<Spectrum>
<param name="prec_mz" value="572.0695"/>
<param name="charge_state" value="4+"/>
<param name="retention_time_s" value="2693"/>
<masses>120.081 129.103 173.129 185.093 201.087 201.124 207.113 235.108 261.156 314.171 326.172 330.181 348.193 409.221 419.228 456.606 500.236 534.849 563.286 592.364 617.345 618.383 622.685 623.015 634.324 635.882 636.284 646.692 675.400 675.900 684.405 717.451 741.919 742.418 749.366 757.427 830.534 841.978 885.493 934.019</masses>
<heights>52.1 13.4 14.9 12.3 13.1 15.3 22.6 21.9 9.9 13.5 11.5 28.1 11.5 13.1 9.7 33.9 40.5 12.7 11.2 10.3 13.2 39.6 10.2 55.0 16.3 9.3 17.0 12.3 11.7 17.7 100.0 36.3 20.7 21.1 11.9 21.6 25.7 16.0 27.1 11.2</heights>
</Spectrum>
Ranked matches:
* FSIAPSSLDPSN(+0.98)RKPLTVLNK [confident]
Chemical formula: C102H169N27O32 | Monoisotopic mass: 2284.2427 Da | Mass error: +2.7 ppm | Intensity explained: 72% | Species: Homo sapiens | Observed mass: 2284.249 Da | Order not fixed by the main ion series: F1-S2, S7-L8, R13-L19, N20-K21
Annotated peaks:
120.081	imm. F
129.103	y1-H2O
173.129	internal-SI-CO
185.093	internal-PS
201.124	internal-SI
207.113	a2
235.108	b2
261.156	y2
326.172	internal-LDP
330.181	b3-H2O
348.193	b3
419.228	b4
456.606	y12^3
500.236	internal-PSSLD
534.849	y9^2
592.364	y10^2
623.015	y17^3
635.882	y11^2
646.692	y18^3
675.400	y12-H2O^2
675.900	y12-H2O^2 iso1
684.405	y12^2
741.919	y13^2
742.418	y13^2 iso1
841.978	y15^2
885.493	y16^2
934.019	y17^2

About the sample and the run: Sample: Homo sapiens. The protein sample was treated with trypsin for digestion. Peptides were fragmented with HCD.